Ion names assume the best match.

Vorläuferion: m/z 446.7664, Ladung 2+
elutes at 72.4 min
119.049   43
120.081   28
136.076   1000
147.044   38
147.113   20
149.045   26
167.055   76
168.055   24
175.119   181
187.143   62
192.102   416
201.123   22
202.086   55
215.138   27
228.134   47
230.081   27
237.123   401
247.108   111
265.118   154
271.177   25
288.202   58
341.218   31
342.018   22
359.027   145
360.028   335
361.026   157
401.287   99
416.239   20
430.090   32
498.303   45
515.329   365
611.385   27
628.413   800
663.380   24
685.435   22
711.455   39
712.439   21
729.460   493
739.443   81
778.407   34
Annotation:
136.076  imm(Y)
175.119  y1
187.143  TL-CO internal
215.138  TL internal
228.134  LN internal
237.123  a2
247.108  b2-H2O
265.118  b2
271.177  y2-NH3
288.202  y2
341.218  LNL internal
401.287  y3
498.303  y4-NH3
515.329  y4
611.385  y5-NH3
628.413  y5
711.455  y6-H2O
712.439  y6-NH3
729.460  y6
Best candidate: YTLNLLR
Match confidence: 0.99
Molecular formula: C41H69N11O11; Source protein: Fructose-bisphosphate aldolase (AXG93_4542s1060, A0A176W271); Protein's organism: Marchantia polymorpha; Residues the ladder does not order: none

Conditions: The sample was sourced from Marchantia polymorpha. The study compares Marchantia polymorpha knock-down mutants of the FERONIA homolog (Mpfer-1) and the MARIS homolog (Mpmri-1) with wild-type Tak-1 and Tak-2 by transcriptomics and proteomics. It asks how these cell wall integrity components regulate defense and abscisic acid responses. Thalli with rhizoids ground, urea/DTT extraction, chloroform-methanol precipitation, trypsin digest; pooled library SCX StageTip fractionation; EASY-nLC 1200 C18 nanoLC, Q Exactive Plus, data-dependent Top15 HCD. Recorded for this sample: run type: fraction series; material: thallus with rhizoids; pooled conditions: Tak-1, Tak-2, Mpfer-1, Mpmri-1; extract: strong cation exchange fractionation; fraction: SCX fraction 7. The protease here was trypsin. The fragmentation method was HCD, and the measurements were made on Q Exactive Plus.